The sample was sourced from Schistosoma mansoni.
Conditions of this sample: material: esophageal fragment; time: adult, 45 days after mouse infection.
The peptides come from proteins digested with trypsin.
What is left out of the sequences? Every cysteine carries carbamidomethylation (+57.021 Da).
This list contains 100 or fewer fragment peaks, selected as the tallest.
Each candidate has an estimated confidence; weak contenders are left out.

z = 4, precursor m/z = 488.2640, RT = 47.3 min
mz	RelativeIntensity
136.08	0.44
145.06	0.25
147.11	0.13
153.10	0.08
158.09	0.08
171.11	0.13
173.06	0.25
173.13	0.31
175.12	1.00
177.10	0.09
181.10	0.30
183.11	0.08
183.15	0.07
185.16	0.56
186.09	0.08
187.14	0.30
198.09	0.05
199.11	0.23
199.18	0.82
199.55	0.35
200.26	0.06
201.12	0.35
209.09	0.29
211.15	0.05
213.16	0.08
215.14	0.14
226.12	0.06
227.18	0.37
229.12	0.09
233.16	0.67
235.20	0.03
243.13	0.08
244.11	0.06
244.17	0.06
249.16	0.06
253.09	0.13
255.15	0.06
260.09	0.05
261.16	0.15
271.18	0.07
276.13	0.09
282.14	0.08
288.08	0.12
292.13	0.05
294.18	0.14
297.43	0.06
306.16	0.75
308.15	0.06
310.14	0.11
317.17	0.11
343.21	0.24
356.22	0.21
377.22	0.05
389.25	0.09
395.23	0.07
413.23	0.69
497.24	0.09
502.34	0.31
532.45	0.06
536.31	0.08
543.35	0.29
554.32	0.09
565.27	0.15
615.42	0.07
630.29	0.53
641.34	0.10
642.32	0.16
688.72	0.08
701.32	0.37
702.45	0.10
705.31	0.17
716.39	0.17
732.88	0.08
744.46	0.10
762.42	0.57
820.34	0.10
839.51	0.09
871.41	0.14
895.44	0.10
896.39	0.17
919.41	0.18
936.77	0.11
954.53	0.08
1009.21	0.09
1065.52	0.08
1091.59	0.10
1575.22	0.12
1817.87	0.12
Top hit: LIEPTILEEDRLDTHR (confidence 90%)
PTMs: none
Precursor mass error: +2.6 ppm
Matched intensity: 22%
Bond coverage: 7 of 15
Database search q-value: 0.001
Protein: Putative multidrug resistance protein 1 (ATP-binding cassette C1) (A0A3Q0KLM1)
Location: 1545-1560
Observed mass: 1949.027 Da
Ions assigned: y1-NH3 at 158.09; y1 at 175.12; a2 at 199.18; b2 at 227.18; b3 at 356.22; y3 at 413.23; b5-H2O at 536.31; b5 at 554.32; y5 at 641.34; y10²⁺ at 642.32; y7-NH3 at 895.44